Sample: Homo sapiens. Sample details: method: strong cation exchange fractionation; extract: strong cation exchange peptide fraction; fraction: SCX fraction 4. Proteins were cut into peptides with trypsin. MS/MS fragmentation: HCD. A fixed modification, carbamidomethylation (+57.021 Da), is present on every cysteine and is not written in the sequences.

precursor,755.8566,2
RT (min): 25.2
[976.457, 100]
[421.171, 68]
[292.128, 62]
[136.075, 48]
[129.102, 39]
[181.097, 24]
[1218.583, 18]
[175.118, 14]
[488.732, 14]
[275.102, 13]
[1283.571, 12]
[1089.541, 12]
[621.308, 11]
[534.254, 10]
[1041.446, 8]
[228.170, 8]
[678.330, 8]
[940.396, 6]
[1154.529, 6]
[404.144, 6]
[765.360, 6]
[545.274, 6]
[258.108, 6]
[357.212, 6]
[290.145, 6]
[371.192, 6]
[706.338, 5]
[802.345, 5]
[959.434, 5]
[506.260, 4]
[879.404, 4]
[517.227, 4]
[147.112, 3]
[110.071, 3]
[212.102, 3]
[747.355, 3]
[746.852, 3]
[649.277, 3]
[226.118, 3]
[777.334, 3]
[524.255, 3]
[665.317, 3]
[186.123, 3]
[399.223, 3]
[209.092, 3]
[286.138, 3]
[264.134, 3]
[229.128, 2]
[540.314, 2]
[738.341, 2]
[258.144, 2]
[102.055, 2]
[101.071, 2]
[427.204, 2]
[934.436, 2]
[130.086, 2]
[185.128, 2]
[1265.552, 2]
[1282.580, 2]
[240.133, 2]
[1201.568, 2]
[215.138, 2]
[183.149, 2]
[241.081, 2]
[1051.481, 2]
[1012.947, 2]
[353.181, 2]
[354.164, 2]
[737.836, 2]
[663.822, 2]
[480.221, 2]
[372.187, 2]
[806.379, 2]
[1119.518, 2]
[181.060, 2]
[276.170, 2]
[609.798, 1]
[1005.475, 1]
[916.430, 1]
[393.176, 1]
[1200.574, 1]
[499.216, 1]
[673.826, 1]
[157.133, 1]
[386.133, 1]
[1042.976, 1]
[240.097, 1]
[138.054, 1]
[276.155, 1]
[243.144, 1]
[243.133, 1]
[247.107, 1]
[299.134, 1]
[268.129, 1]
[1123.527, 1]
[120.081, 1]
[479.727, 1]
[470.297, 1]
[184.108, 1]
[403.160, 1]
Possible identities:
#1 YQELPNSGPPHDR with an M+1 precursor (high, 90%)
Elemental formula: C65H96N20O22; Theoretical neutral mass: 1508.7008 Da; Backbone bonds with an ion: 12 of 12; Protein: Interferon-induced, double-stranded RNA-activated protein kinase (EIF2AK2, P19525); Protein positions: 27-39; Stretches of unproven order: none
Fragment ions: Imm-Q = 101.071; Imm-E = 102.055; Imm-H = 110.071; Imm-Y = 136.075; y1 = 175.118; internal-PN-CO = 184.108; internal-PN = 212.102; internal-EL-CO = 215.138; internal-QE-H2O = 240.097; internal-EL = 243.133; internal-QE = 258.108; a2 = 264.134; b2-NH3 = 275.102; y2 = 290.145; b2 = 292.128; internal-PNS = 299.134; internal-QEL-H2O = 353.181; internal-QEL = 371.192; a3 = 393.176; b3-H2O = 403.160; b3-NH3 = 404.144; b3 = 421.171; y3 = 427.204; y9-H2O++ = 479.727; y9-NH3++ = 480.221; y9++ = 488.732; a4 = 506.260; b4-NH3 = 517.227; y4 = 524.255; b4 = 534.254; y10++ = 545.274; y11++ = 609.798; y5 = 621.308; y12-NH3++ = 665.317; y12++ = 673.826; y6 = 678.330; y7-H2O = 747.355; y7 = 765.360; y8 = 879.404; y9-NH3 = 959.434; y9 = 976.457; y10 = 1089.541; y11-H2O = 1200.574; y11-H2O isotope = 1201.568; y11 = 1218.583